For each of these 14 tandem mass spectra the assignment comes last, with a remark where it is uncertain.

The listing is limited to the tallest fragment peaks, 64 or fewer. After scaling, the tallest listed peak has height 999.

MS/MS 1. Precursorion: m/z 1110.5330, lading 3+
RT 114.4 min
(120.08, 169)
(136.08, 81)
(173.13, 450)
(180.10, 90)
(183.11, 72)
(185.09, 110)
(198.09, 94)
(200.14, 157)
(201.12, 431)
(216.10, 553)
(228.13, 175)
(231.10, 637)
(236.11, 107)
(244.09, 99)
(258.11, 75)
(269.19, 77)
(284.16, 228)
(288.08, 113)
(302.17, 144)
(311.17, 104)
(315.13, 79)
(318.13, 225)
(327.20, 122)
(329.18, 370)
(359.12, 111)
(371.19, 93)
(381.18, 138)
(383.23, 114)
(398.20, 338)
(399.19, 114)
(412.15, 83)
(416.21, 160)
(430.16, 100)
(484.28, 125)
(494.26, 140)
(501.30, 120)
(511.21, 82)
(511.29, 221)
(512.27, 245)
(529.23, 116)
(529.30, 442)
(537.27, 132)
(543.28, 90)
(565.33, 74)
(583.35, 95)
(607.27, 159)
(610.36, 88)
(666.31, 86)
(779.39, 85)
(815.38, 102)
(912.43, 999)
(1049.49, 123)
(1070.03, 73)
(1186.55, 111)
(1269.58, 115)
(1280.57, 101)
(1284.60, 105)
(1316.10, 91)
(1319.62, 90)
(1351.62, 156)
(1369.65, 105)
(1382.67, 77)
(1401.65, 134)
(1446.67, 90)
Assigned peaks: 815.38 [y7], 912.43 [y8], 1049.49 [y9], 1186.55 [y10], 1446.67 [y12], 1280.57 [y22^2+], 1316.10 [y23^2+], 1351.62 [y24^2+], 201.12 [b2], 302.17 [b3], 416.21 [b4], 529.30 [b5], 1269.58 [y11-CH4SO], 1382.67 [y12-CH4SO], 1319.62 [y24-CH4SO^2+], 183.11 [b2-H2O], 284.16 [b3-H2O], 398.20 [b4-H2O], 399.19 [b4-NH3], 511.29 [b5-H2O], 512.27 [b5-NH3], 610.36 [b6-H2O], 173.13 [a2], 501.30 [a5], 198.09 [internal TN-H2O], 200.14 [internal NL-CO], 216.10 [internal TN], 228.13 [internal NL], 244.09 [internal DQ], 258.11 [internal QE], 288.08 [internal GDD], 311.17 [internal LTN-H2O], 315.13 [internal AAGD], 327.20 [internal NLV], 329.18 [internal LTN], 359.12 [internal AGDD], 371.19 [internal QEI], 484.28 [internal QEIL], 537.27 [internal PPQVD], 666.31 [internal PPQVDE]
Best hit: SLTNLVAAGDDVLEDQEILM(+15.99)HHPPQVDELD (confidence 0.90)

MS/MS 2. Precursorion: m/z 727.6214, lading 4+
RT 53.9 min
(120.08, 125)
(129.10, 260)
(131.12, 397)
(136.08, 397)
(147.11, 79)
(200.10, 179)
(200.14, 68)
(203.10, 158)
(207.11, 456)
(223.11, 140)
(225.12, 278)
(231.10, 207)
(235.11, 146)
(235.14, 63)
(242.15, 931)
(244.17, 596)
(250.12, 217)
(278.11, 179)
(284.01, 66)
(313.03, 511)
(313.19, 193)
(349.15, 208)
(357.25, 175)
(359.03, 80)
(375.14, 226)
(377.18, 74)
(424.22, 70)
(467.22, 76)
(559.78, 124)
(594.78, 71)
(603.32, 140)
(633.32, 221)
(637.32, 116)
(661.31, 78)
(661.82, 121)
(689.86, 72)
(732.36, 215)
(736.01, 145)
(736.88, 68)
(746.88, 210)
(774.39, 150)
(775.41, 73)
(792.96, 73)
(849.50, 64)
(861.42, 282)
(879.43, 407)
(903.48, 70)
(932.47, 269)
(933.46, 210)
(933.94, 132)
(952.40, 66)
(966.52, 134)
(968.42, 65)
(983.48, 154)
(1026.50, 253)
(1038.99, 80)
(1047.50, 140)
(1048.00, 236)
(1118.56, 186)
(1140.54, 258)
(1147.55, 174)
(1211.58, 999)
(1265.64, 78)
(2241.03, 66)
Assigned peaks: 147.11 [y1], 244.17 [y2], 357.25 [y3], 603.32 [y5], 732.36 [y6], 879.43 [y7], 1026.50 [y8], 1140.54 [y9], 1211.58 [y10], 129.10 [y1-H2O], 861.42 [y7-H2O], 661.31 [y11-H2O^2+], 313.19 [internal LQA], 120.08 [Imm-F], 661.82 [y11-H2O^2+ 13C]
Best hit: (+42.01)-PRPDFGTSGRTIKLQANFFEMDIPK (confidence 0.90) or TEEVKQDKDDIINIFSVASGHLYER at M+1 (confidence 0.05)

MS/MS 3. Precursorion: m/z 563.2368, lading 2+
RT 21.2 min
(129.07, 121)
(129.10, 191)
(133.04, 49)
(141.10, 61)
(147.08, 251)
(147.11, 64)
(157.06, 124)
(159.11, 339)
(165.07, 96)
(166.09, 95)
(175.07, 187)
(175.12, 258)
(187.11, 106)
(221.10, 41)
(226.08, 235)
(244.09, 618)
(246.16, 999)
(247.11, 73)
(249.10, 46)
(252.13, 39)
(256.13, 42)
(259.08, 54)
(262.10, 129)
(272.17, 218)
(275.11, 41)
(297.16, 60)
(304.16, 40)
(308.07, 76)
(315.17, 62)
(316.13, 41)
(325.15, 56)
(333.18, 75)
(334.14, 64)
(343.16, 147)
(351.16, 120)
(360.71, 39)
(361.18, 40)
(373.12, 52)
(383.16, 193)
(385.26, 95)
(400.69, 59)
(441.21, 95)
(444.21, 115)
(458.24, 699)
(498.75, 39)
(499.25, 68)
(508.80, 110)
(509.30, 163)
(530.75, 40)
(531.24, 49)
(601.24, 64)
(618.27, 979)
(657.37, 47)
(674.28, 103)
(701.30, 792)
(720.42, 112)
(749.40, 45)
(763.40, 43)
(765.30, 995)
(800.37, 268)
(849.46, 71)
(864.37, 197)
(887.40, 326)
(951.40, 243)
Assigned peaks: 175.12 [y1], 246.16 [y2], 361.18 [y3], 458.24 [y4], 618.27 [y5], 383.16 [y6^2+], 864.37 [y7], 951.40 [y8], 175.07 [b2], 262.10 [b3], 441.21 [y4-NH3], 601.24 [y5-NH3], 701.30 [y6-CH4SO], 351.16 [y6-CH4SO^2+], 800.37 [y7-CH4SO], 887.40 [y8-CH4SO], 157.06 [b2-H2O], 244.09 [b3-H2O], 343.16 [b4-H2O], 444.21 [b5-CH4SO], 147.08 [a2], 531.24 [prec-CH4SO^2+], 159.11 [internal SV-CO], 187.11 [internal SV], 247.11 [internal VM(+15.99)], 308.07 [internal M(+15.99)C(+57.02)], 316.13 [internal SVM(+15.99)-H2O], 334.14 [internal SVM(+15.99)], 373.12 [internal C(+57.02)PD], 133.04 [Imm-C(cam)]
Best hit: SSSVM(+15.99)C(+57.02)PDAR (confidence 0.99)

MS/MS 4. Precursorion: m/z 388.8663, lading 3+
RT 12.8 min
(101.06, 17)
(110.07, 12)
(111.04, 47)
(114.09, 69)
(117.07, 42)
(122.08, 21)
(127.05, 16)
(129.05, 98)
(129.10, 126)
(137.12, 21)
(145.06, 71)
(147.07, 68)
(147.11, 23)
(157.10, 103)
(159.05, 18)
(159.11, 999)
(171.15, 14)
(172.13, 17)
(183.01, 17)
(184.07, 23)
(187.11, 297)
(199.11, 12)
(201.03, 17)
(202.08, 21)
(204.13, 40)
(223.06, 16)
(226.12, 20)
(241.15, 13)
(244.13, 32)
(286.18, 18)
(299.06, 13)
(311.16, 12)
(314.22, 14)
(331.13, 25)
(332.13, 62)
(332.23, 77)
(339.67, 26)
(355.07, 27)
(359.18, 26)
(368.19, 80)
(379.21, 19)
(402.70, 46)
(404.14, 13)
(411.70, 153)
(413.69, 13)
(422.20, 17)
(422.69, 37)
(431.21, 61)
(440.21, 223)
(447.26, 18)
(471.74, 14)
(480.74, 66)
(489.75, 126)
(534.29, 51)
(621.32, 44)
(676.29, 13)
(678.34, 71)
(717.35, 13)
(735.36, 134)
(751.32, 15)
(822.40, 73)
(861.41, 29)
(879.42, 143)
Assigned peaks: 147.11 [y1], 204.13 [y2], 332.23 [y3], 447.26 [y4], 534.29 [y5], 621.32 [y6], 311.16 [y6^2+], 678.34 [y7], 339.67 [y7^2+], 735.36 [y8], 368.19 [y8^2+], 822.40 [y9], 411.70 [y9^2+], 879.42 [y10], 440.21 [y10^2+], 489.75 [y11^2+], 187.11 [b2], 286.18 [b3], 129.10 [y1-H2O], 314.22 [y3-H2O], 717.35 [y8-H2O], 359.18 [y8-H2O^2+], 402.70 [y9-H2O^2+], 861.41 [y10-H2O], 431.21 [y10-H2O^2+], 480.74 [y11-H2O^2+], 159.11 [a2], 117.07 [internal GS-CO], 127.05 [internal GS-H2O], 145.06 [internal GS], 157.10 [internal VG], 184.07 [internal GSG-H2O], 202.08 [internal GSG], 244.13 [internal DK]
Best hit: SVVGSGGSSDKGK (confidence 0.99)

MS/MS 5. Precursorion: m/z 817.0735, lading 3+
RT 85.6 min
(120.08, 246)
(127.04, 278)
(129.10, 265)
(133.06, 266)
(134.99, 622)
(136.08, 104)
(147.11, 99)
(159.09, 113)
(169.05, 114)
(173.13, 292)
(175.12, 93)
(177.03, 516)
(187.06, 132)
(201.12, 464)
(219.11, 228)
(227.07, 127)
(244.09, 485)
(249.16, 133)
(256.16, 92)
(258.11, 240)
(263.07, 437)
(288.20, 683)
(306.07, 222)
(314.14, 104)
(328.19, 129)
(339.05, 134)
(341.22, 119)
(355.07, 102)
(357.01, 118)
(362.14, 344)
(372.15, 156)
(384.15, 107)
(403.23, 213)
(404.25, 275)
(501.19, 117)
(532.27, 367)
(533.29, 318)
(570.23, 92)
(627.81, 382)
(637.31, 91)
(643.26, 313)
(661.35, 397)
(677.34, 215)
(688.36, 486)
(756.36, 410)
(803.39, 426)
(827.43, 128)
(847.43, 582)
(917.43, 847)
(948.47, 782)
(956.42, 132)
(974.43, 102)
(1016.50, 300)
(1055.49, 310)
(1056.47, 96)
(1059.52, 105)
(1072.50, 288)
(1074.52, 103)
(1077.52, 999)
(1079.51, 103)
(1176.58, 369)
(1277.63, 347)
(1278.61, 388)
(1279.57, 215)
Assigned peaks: 147.11 [y1], 404.25 [y4], 533.29 [y5], 661.35 [y6], 847.43 [y7], 948.47 [y8], 1077.52 [y9], 1176.58 [y10], 1277.63 [y11], 314.14 [b3], 1072.50 [b9], 129.10 [y1-H2O], 384.15 [b4-NH3], 570.23 [b5-NH3], 627.81 [b11-H2O^2+], 677.34 [b12-H2O^2+], 328.19 [internal EVV], 159.09 [Imm-W]
Best hit: QGQSWKEEVVTVETWQEGSLK at M+1 (confidence 0.90)

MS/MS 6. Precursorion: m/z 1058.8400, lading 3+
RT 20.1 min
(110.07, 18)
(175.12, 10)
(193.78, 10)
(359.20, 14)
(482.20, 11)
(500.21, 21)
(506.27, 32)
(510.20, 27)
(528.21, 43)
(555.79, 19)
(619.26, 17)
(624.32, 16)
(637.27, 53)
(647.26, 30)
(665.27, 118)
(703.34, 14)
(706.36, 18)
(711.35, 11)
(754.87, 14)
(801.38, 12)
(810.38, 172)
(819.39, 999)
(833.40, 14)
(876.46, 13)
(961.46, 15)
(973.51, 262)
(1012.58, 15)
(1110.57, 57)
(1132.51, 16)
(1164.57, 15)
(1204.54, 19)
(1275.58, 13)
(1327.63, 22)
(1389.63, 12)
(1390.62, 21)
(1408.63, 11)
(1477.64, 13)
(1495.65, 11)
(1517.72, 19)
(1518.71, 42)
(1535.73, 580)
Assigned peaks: 175.12 [y1], 359.20 [y3], 506.27 [y4], 706.36 [y6], 876.46 [y8], 973.51 [y9], 1110.57 [y10], 555.79 [y10^2+], 624.32 [y11^2+], 711.35 [y13^2+], 754.87 [y14^2+], 819.39 [y15^2+], 810.38 [y15-H2O^2+], 110.07 [Imm-H]
Best hit: (+43.01)-ESRGSESGIFTNTKESSSHHPGIAEFPSR (confidence 0.90)

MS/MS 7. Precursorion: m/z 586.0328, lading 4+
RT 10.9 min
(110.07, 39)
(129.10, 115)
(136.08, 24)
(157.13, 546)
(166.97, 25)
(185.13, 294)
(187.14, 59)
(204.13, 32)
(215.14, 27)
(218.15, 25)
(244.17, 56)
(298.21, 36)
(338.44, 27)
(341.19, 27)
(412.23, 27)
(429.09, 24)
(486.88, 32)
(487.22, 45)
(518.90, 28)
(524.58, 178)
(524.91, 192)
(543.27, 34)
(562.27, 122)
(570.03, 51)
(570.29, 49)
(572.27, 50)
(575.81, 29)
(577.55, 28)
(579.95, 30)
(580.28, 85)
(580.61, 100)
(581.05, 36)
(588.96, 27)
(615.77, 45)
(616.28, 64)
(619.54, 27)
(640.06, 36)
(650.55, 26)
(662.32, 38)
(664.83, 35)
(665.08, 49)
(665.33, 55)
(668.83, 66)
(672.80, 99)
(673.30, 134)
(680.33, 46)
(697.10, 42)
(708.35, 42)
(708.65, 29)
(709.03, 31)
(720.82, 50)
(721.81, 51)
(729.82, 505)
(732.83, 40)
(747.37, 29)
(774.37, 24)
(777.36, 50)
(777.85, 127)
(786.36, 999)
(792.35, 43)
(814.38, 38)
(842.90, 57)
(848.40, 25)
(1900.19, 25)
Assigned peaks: 204.13 [y2], 341.19 [y3], 412.23 [y4], 543.27 [y5], 680.33 [y6], 615.77 [y10^2+], 672.80 [y11^2+], 729.82 [y12^2+], 486.88 [y12^3+], 786.36 [y13^2+], 524.58 [y13^3+], 842.90 [y14^2+], 562.27 [y14^3+], 129.10 [y1-H2O], 720.82 [y12-H2O^2+], 777.36 [y13-H2O^2+], 777.85 [y13-NH3^2+], 157.13 [internal AL-CO], 185.13 [internal AL], 298.21 [internal ALL], 110.07 [Imm-H], 136.08 [Imm-Y], 524.91 [y13^3+ 13C], 673.30 [y11^2+ 13C]
Best hit: C(+57.02)IPSKALLNNSHYYHMAHGK (confidence 0.90)

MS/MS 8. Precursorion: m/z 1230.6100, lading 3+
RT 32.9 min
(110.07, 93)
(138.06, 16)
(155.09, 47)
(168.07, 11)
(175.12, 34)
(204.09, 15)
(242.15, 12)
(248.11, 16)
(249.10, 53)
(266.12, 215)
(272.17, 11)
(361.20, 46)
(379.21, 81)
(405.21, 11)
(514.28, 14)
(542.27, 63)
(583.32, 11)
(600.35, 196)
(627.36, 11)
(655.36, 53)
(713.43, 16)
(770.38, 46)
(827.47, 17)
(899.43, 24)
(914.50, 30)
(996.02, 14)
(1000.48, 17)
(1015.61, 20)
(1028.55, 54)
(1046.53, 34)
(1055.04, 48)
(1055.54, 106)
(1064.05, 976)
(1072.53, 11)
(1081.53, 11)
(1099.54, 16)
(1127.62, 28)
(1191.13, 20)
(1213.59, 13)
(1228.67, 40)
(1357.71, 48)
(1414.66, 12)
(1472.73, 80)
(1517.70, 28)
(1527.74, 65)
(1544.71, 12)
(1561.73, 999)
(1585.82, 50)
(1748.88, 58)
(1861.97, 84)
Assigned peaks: 175.12 [y1], 600.35 [y5], 713.43 [y6], 827.47 [y7], 914.50 [y8], 1028.55 [y9], 1127.62 [y10], 1228.67 [y11], 1357.71 [y12], 1472.73 [y13], 1585.82 [y14], 1748.88 [y15], 1861.97 [y16], 1064.05 [y18^2+], 583.32 [y5-NH3], 1055.04 [y18-H2O^2+], 1055.54 [y18-NH3^2+], 242.15 [internal QL], 266.12 [internal HQ], 379.21 [internal HQL], 405.21 [internal QLY], 542.27 [internal HQLY], 110.07 [Imm-H]
Best hit: (+42.01)-ENVVNEYSSELEKHQLYIDETVNSNIPTNLR (confidence 0.90)

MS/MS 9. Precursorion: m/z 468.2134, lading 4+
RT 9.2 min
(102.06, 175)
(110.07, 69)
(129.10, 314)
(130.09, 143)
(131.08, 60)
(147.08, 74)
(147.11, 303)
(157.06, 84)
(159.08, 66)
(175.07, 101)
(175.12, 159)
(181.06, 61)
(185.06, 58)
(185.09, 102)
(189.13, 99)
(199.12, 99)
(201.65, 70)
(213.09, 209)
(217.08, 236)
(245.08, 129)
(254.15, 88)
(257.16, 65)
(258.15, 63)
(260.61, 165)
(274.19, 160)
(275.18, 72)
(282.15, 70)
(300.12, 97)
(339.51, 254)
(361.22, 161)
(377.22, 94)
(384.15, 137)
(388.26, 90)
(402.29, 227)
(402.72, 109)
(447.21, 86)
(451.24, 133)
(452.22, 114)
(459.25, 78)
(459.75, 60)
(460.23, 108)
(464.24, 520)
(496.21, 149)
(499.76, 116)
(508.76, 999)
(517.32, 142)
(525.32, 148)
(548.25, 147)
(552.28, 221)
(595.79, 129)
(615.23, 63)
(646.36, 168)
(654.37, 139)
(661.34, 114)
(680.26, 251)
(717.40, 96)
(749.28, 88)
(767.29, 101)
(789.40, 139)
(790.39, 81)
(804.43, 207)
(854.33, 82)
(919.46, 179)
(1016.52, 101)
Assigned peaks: 147.11 [y1], 402.29 [y3], 201.65 [y3^2+], 517.32 [y4], 646.36 [y5], 717.40 [y6], 804.43 [y7], 402.72 [y7^2+], 919.46 [y8], 460.23 [y8^2+], 1016.52 [y9], 508.76 [y9^2+], 339.51 [y9^3+], 552.28 [y10^2+], 595.79 [y11^2+], 129.10 [y1-H2O], 130.09 [y1-NH3], 499.76 [y9-H2O^2+], 377.22 [a3], 131.08 [internal SA-CO], 147.08 [internal SS-CO], 157.06 [internal SS-H2O], 159.08 [internal SA], 175.07 [internal SS], 185.09 [internal SP], 213.09 [internal PD], 217.08 [internal ED-CO], 245.08 [internal ED], 300.12 [internal SPD], 615.23 [internal PDSAED], 102.06 [Imm-E]
Best hit: (+42.01)-YAKC(+57.02)DSSPDSAEDVRK (confidence 0.99)

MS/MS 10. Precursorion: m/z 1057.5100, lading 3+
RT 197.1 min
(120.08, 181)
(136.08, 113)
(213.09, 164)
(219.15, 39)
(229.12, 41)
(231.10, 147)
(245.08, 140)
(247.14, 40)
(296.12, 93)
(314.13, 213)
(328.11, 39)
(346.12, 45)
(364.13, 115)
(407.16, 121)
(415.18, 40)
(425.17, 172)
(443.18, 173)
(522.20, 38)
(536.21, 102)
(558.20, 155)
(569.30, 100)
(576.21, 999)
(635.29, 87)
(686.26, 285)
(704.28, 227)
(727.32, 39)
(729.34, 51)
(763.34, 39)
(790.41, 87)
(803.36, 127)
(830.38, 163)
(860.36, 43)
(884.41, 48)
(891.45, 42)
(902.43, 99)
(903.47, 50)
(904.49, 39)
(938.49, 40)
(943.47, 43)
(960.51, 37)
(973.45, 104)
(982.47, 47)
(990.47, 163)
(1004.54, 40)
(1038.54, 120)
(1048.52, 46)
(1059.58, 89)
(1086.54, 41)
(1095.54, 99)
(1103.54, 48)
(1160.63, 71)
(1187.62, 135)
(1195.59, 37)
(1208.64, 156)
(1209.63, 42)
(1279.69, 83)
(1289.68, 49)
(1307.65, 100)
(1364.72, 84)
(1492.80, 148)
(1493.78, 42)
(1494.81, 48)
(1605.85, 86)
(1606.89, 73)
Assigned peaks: 364.13 [y3], 576.21 [y5], 704.28 [y6], 860.36 [y8], 973.45 [y9], 1086.54 [y10], 247.14 [b2], 522.20 [b4], 635.29 [b5], 763.34 [b6], 990.47 [b8], 1103.54 [b9], 1307.65 [b11], 245.08 [y2-H2O], 346.12 [y3-H2O], 558.20 [y5-H2O], 686.26 [y6-H2O], 1195.59 [y22-H2O^2+], 219.15 [a2], 213.09 [internal PD], 229.12 [internal DL], 231.10 [internal TE], 296.12 [internal PDT-H2O], 314.13 [internal PDT], 443.18 [internal PDTE], 120.08 [Imm-F]
Best hit: FVC(+57.02)DLQNLLGFTPEELHAILGVQPDTED (confidence 0.90)

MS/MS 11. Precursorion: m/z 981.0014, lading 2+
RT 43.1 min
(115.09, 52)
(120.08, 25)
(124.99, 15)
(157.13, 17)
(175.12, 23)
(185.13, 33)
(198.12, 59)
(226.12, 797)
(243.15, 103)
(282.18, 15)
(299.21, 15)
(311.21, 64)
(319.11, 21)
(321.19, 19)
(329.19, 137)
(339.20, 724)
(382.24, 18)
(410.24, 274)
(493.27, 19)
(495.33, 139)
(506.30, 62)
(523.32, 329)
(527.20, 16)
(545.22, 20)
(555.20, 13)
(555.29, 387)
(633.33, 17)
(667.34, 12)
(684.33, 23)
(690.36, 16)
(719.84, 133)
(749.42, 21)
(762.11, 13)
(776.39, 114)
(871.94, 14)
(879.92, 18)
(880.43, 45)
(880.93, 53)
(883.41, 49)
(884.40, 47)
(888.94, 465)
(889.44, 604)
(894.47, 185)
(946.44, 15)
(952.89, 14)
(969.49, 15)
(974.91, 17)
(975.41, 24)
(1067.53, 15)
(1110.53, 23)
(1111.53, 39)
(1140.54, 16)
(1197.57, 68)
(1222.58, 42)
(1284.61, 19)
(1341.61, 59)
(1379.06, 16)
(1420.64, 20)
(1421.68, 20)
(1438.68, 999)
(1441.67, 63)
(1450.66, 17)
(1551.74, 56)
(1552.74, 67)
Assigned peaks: 175.12 [y1], 329.19 [y3], 555.29 [y5], 684.33 [y6], 894.47 [y8], 1110.53 [y10], 1197.57 [y11], 1284.61 [y12], 1341.61 [y13], 1438.68 [y14], 719.84 [y14^2+], 1551.74 [y15], 776.39 [y15^2+], 888.94 [y17^2+], 185.13 [b2], 282.18 [b3], 410.24 [b4], 523.32 [b5], 1067.53 [b11], 879.92 [y17-H2O^2+], 880.43 [y17-NH3^2+], 506.30 [b5-NH3], 157.13 [a2], 382.24 [a4], 495.33 [a5], 198.12 [internal PQ-CO], 226.12 [internal PQ], 339.20 [internal LPQ], 493.27 [internal PQLPG], 545.22 [internal PGSSSE], 880.93 [y17-NH3^2+ 13C], 889.44 [y17^2+ 13C], 1552.74 [y15 13C]
Best hit: ALPQLPGSSSEPLEPEPGR (confidence 0.99)

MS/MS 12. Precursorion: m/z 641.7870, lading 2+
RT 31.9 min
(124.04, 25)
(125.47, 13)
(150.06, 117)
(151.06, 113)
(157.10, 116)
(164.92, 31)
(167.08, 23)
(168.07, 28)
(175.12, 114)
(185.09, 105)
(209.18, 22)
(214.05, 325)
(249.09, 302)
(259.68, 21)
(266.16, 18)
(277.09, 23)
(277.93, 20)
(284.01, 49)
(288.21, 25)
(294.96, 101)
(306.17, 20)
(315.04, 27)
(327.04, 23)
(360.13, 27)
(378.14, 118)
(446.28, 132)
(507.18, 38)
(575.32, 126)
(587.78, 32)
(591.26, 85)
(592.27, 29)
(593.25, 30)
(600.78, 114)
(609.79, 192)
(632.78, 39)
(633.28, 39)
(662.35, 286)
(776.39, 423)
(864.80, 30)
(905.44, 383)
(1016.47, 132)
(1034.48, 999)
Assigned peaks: 175.12 [y1], 288.21 [y2], 446.28 [y4], 575.32 [y5], 662.35 [y6], 776.39 [y7], 905.44 [y8], 1034.48 [y9], 591.26 [y10^2+], 249.09 [b2], 378.14 [b3], 507.18 [b4], 1016.47 [y9-H2O], 185.09 [b2-CH4SO], 360.13 [b3-H2O], 609.79 [prec-CH4SO^2+], 632.78 [prec-H2O^2+], 633.28 [prec-NH3^2+], 277.09 [internal M(+15.99)E]
Best hit: TM(+15.99)EENSESALR (confidence 0.99)

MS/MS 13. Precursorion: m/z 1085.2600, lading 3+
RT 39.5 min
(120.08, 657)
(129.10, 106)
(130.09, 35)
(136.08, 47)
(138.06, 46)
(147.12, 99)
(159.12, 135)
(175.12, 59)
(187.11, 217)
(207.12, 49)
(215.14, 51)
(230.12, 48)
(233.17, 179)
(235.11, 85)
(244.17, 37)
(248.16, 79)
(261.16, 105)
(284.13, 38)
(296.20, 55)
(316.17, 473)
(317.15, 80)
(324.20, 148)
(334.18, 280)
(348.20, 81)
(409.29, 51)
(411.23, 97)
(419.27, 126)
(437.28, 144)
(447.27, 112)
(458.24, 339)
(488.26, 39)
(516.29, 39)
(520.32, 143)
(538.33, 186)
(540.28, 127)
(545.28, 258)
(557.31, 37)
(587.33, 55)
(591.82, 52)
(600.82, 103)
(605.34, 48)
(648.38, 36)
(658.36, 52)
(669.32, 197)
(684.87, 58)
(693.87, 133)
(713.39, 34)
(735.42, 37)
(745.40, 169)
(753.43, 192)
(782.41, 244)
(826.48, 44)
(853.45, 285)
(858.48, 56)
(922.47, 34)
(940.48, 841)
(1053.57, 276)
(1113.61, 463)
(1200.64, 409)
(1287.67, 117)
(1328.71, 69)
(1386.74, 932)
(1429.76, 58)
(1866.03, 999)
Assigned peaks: 175.12 [y1], 458.24 [y4], 545.28 [y5], 658.36 [y6], 745.40 [y7], 858.48 [y8], 1113.61 [y11], 557.31 [y11^2+], 1200.64 [y12], 600.82 [y12^2+], 1328.71 [y13], 1429.76 [y14], 261.16 [b2], 591.82 [y12-H2O^2+], 1866.03 [y18-H2O], 233.17 [a2], 284.13 [internal PGE], 317.15 [internal TQS], 120.08 [Imm-F]
Best hit: FLLLLWLPDTTGEIVLTQSPGTLSLSPGER (confidence 0.90)

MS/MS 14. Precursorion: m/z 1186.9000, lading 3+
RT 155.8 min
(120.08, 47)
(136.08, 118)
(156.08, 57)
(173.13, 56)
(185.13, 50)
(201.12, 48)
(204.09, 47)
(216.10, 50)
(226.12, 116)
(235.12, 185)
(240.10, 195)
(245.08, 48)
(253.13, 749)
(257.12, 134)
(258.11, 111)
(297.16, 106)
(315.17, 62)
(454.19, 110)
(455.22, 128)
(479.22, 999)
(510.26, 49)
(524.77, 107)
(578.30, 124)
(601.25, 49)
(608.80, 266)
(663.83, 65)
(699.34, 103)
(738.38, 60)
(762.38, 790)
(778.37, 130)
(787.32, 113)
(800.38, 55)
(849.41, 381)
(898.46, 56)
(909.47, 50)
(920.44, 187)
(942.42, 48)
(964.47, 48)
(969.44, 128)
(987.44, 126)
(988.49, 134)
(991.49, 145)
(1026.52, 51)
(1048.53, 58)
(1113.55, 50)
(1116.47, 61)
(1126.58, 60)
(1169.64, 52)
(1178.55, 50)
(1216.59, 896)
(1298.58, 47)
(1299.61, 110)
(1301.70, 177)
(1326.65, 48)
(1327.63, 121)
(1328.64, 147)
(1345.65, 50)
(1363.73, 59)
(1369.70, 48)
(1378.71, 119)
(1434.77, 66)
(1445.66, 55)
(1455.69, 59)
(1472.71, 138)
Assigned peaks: 156.08 [y1], 253.13 [y2], 479.22 [y4], 578.30 [y5], 762.38 [y7], 849.41 [y8], 920.44 [y9], 991.49 [y10], 1216.59 [y12], 608.80 [y12^2+], 1472.71 [y14], 258.11 [b2], 601.25 [b5], 787.32 [b6], 987.44 [b8], 1116.47 [b9], 1445.66 [b12], 235.12 [y2-H2O], 1326.65 [y13-H2O], 1327.63 [y13-NH3], 663.83 [y13-H2O^2+], 1455.69 [y14-NH3], 1048.53 [y20-H2O^2+], 240.10 [b2-H2O], 454.19 [b4-H2O], 969.44 [b8-H2O], 1298.58 [b11-H2O], 173.13 [internal TV-CO], 201.12 [internal TV], 226.12 [internal QP], 245.08 [internal DE], 257.12 [internal QQ], 297.16 [internal PQA], 455.22 [internal PQAAS], 510.26 [internal PSVPE], 1328.64 [y13-NH3 13C]
Best hit: EQVDEWTVETVEVVN(+0.98)SLQQQPQAASPSVPEPH (confidence 0.45) or EQVDEWTVETVEVVNSLQQQPQAASPSVPEPH at M+1 (confidence 0.35) or EQVDEWTVETVEVVNSLQ(+0.98)QQPQAASPSVPEPH (confidence 0.15)

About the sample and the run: Taxonomy: Homo sapiens. How were the ions fragmented? By HCD.